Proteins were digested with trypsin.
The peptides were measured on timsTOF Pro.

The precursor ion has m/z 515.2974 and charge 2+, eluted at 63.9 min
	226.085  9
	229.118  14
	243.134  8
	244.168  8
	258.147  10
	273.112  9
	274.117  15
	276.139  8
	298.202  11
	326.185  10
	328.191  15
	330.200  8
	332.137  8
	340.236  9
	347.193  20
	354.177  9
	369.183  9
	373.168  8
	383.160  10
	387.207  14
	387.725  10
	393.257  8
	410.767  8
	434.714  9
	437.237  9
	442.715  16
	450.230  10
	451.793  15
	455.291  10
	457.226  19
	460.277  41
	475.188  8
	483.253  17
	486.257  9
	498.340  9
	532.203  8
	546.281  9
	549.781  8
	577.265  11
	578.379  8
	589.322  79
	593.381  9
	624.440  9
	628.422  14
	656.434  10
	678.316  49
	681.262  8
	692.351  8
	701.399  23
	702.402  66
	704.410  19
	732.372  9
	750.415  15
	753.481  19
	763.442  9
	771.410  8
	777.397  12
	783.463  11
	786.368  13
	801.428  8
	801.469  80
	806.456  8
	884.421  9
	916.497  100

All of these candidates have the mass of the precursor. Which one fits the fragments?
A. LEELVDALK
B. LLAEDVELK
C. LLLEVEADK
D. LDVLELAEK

Select D (LDVLELAEK). Matched b and y ions per candidate: 2 for A, 2 for B, 1 for C and 8 for D.

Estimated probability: 0.99
Peak annotations: {"y3": 347.193, "y4": 460.277, "y5": 589.322, "y6": 702.402, "y7": 801.469, "y8": 916.497, "b2": 229.118, "b3": 328.191, "y2-18": 258.147, "y7-18": 783.463, "int LE": 243.134, "int DVLE": 457.226}